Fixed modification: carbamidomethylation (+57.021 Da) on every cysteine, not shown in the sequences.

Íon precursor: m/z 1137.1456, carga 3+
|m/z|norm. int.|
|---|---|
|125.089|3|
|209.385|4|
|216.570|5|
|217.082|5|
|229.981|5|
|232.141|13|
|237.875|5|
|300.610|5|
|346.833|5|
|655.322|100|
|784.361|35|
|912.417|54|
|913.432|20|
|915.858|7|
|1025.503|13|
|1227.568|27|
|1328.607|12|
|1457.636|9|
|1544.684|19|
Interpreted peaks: 232.14 -> y(2) +GR, 655.32 -> y(5) +PYY, 784.36 -> y(6) +E, 912.42 -> y(7) +Q, 1025.50 -> y(8) +I, 1227.57 -> y(10) +SD, 1328.61 -> y(11) +T, 1457.64 -> y(12) +E, 1544.68 -> y(13) +S, 217.08 -> int SE
Sequence: [Acetyl]-KEDCWGTQELSCDLTSETSDIQEPYYGR
Est. probability: 90%
PTMs: acetylation on the N-terminus
Formula: C143H213N37O56S2
Calculated monoisotopic mass: 3408.4398 Da
Precursor mass error: -7.3 ppm
Intensity explained: 83%
Bond coverage: 9 of 27
Source protein: Interleukin-22 receptor subunit alpha-2 (IL22RA2, Q969J5)
Position in protein: 107-134
Taxon: Homo sapiens
Precursor neutral mass: 3408.415 Da

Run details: Sample origin: Homo sapiens. Fragmented using HCD.